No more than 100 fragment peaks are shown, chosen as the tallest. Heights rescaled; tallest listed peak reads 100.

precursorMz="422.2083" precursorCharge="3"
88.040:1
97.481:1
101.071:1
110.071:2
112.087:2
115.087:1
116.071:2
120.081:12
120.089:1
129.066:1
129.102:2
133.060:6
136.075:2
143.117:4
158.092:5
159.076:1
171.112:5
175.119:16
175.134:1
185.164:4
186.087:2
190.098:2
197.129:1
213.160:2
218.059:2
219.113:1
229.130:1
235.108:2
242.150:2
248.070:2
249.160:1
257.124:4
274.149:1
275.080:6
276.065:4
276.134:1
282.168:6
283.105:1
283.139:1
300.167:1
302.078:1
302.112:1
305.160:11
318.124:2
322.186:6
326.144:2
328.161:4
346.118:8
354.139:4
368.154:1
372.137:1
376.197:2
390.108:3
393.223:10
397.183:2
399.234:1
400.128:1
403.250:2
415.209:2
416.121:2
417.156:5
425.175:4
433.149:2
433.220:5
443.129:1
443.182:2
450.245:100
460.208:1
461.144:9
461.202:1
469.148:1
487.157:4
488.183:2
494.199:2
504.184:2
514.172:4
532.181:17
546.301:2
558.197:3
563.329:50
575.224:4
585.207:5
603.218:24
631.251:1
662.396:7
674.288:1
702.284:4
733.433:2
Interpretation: DC(+57.02)GGAAAVLGAFR, 99%
Chemical formula: C53H85N17O17S | Calculated mass: 1263.6030 Da | Precursor mass error: +0.1 ppm | Share of listed intensity explained: 81% | Observed mass: 1263.603 Da | Order not fixed by the main ion series: D1-C2
Ions assigned:
ion	m/z
a1	88.040
int(GA-CO)	101.071
R-NH3 immonium	112.087
F immonium	120.081
int(GA)	129.066
int(AV-CO)	143.117
y1-NH3	158.092
int(AV)	171.112
y1	175.119
int(VL-CO)	185.164
int(GGA)	186.087
int(VL)	213.160
int(C(+57.02)G)	218.059
int(AF)	219.113
int(AAV)	242.150
a2	248.070
int(GGAA)	257.124
int(C(+57.02)GG)	275.080
b2	276.065
int(GAF)	276.134
y5 2+	282.168
y2-NH3	305.160
y2	322.186
int(C(+57.02)GGA)	346.118
y3-NH3	376.197
b4	390.108
y3	393.223
a5	433.149
y4-NH3	433.220
b5-H2O	443.129
y4	450.245
b5	461.144
a6	504.184
b6-H2O	514.172
b6	532.181
y5-NH3	546.301
y5	563.329
a7	575.224
b7-H2O	585.207
b7	603.218
y6	662.396
a8	674.288
b8	702.284
y7	733.433

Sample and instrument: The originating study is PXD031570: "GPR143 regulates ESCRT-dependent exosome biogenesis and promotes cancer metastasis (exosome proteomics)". The sample material stems from Homo sapiens. Conditions of this sample: strain: MCF7; material: exosomes. Instrument for these spectra: Q Exactive.